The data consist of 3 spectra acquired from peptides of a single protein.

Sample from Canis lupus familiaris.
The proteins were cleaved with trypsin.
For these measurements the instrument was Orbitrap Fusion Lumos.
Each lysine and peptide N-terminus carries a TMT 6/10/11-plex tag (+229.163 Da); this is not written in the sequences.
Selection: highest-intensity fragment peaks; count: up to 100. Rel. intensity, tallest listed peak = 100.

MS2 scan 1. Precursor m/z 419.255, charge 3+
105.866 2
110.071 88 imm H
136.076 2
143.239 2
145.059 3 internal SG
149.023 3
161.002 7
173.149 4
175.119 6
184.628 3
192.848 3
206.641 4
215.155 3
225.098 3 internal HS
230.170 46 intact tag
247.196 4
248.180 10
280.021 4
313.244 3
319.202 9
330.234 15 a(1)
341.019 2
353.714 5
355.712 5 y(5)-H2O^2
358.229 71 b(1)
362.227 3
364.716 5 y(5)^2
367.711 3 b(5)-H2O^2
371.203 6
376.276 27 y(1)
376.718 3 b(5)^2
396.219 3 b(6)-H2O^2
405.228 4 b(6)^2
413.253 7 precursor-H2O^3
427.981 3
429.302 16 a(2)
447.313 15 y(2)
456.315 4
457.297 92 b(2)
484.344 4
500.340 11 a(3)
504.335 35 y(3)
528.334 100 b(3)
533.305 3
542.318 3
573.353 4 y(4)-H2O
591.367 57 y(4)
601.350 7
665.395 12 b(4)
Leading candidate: QVAHSGAK
P(correct): 0.99

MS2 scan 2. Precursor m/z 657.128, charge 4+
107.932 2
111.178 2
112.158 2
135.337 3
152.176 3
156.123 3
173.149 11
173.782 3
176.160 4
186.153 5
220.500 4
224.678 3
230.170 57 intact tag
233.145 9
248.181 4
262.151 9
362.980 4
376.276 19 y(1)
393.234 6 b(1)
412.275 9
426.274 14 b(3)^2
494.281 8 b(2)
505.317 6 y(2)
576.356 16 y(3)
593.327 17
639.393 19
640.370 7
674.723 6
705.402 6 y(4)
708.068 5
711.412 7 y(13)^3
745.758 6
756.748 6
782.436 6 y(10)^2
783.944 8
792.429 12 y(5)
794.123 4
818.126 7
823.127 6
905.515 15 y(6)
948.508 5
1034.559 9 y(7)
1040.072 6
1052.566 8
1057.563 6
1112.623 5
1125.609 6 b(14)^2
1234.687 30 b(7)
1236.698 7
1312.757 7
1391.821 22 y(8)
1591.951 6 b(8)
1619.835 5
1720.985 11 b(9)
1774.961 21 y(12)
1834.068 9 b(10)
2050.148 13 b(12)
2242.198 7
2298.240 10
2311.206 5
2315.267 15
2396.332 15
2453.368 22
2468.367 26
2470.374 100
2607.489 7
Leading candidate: YTKPNGDKELSEAEK
P(correct): 0.99

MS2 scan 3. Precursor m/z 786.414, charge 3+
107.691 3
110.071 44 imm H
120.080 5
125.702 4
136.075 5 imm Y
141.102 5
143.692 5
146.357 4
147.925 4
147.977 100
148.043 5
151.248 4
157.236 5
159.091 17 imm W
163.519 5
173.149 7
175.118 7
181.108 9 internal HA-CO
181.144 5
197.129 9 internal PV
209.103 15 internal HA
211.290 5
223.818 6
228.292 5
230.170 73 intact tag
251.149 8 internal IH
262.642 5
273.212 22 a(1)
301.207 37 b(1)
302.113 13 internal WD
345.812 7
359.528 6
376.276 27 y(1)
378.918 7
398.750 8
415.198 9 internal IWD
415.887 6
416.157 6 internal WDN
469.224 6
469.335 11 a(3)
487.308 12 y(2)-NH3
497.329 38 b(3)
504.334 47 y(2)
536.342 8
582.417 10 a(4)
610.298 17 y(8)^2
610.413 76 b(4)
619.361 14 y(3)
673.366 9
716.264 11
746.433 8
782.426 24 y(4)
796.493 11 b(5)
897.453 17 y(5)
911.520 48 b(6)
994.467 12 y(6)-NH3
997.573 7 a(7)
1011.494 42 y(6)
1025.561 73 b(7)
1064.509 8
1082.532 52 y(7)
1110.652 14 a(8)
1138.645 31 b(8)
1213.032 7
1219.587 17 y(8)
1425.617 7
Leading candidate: APVIWDNIHANDYDQK
P(correct): 0.99

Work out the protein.
Protein O-GlcNAcase (OGA, A0A8C0THS7).

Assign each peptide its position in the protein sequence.
APVIWDNIHANDYDQK (274-289), QVAHSGAK (401-408), YTKPNGDKELSEAEK (805-819).

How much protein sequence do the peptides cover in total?
39 of 1008 residues, which is 4%.